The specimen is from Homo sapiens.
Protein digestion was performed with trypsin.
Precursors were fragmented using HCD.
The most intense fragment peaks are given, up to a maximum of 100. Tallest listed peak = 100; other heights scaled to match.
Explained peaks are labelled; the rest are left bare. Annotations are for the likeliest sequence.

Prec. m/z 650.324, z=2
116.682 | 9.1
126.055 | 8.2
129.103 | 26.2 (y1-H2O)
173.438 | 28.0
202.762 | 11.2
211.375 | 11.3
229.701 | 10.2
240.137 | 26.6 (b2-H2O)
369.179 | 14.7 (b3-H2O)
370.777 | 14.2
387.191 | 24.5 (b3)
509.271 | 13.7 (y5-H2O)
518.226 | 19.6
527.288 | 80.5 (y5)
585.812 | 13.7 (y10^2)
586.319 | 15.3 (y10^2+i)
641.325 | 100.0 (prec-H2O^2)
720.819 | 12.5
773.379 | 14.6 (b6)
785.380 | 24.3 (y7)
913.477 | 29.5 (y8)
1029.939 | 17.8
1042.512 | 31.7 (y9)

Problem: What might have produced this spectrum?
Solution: EKEKEEPPGEK
Confidence: 99%

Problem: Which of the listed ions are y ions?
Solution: y5, y7, y8, y9 and y10.

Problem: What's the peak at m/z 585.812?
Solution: It is y10^2 at m/z 585.812: the last 10 residues (KEKEEPPGEK), charge 2+.

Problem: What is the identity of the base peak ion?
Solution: The signal at m/z 641.325 is annotated prec-H2O^2: the whole peptide after loss of water.